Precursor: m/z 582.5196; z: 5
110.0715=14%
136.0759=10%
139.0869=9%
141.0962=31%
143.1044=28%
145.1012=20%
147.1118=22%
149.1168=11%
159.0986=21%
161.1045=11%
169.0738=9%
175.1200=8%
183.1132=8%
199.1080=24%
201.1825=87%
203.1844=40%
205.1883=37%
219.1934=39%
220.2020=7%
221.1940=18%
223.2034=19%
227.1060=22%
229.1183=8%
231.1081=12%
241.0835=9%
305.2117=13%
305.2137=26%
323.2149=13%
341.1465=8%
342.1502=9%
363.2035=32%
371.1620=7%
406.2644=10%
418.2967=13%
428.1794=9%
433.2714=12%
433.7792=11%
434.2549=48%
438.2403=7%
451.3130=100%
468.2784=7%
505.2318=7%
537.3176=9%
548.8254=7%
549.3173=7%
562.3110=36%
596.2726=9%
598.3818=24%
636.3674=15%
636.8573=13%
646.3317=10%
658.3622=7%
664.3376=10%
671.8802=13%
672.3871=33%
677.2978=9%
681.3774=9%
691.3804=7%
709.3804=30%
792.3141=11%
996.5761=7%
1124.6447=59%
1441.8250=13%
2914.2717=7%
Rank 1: [+304.2054]-EK[+304.2054]EEFAVPENSSVQQFK[+304.2054] (confident)
Modified residues: an iTRAQ 8-plex tag on the N-terminus, an iTRAQ 8-plex tag on K2 and an iTRAQ 8-plex tag on K17
Theoretical neutral mass: 2907.5746 Da
Precursor error: -4.5 ppm
Share of listed intensity explained: 28%
Bond coverage: 8 of 16
Order not shown by the fragments: P8-Q15
Annotated peaks:
451.3130  y1
598.3818  y2
434.2549  b1
433.7792  b2²⁺
1124.6447  b4
636.3674  b5²⁺
671.8802  b6²⁺
1441.8250  b7
406.2644  a1
341.1465  PEN internal
428.1794  PENS internal
305.2137  whole tag

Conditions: Organism(s): Homo sapiens. The sample: strain: Calu-3; material: cells. Protein cleavage by trypsin. What were the spectra measured on? TripleTOF 5600.